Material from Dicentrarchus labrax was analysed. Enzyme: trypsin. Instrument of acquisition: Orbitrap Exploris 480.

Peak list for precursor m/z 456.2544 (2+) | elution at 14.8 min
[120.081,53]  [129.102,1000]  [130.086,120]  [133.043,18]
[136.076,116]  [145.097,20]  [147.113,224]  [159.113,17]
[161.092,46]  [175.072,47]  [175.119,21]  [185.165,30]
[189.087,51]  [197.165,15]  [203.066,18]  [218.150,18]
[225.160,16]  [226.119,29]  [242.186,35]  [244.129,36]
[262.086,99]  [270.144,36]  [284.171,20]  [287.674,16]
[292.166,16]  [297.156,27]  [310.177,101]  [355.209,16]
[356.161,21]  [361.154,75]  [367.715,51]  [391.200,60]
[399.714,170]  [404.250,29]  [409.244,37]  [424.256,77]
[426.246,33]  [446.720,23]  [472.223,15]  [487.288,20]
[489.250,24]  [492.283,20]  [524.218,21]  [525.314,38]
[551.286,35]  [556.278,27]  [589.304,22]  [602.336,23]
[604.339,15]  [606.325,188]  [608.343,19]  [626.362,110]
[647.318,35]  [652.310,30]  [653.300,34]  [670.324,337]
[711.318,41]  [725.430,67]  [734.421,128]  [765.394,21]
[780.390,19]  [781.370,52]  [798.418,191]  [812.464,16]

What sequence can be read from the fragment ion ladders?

Precursor record: m/z 456.2544 | charge 2+ | neutral mass 910.494 Da.

y ladder as read from the C-terminus, with water plus a proton (19.018) as the base:
y1 147.113: +128.095 = K
y2 310.177: +163.064 = Y
y3 409.244: +99.067 = V
y4 556.278: +147.034 = M(+15.99)
y5 670.324: +114.046 = N
y6 798.418: +128.094 = K
From: last y ion; to: whole peptide (MH+); difference: 113.08 = L/I

Take a proton (1.007) as the start and read the b series from the N-terminus:
b2 242.186: +241.179 = maybe K + L/I; order not shown
b? 602.336: +360.150 = unidentified residues
b? 765.394: +163.058 = Y
Interval from the last b ion to the full peptide (MH+ less H2O): 128.10 = K

matched_peptide = IKNM(ox)VYK; calculated_mass = 910.495 Da. The ladders do not distinguish L from I.

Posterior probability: 99%
Peaks accounted for:
  129.10 y1-H2O+
  130.09 y1-NH3+
  136.08 Imm-Y
  147.11 y1+
  225.16 b2-NH3+
  242.19 b2+
  292.17 y2-H2O+
  310.18 y2+
  361.15 internal NM(ox)V
  367.72 y6-CH4SO++
  391.20 y6-NH3++
  399.71 y6++
  409.24 y3+
  424.26 parent-CH4SO++
  489.25 internal KNM(ox)V
  492.28 y4-CH4SO+
  524.22 internal NM(ox)VY
  556.28 y4+
  602.34 b5+
  606.33 y5-CH4SO+
  653.30 y5-NH3+
  670.32 y5+
  734.42 y6-CH4SO+
  765.39 b6+
  798.42 y6+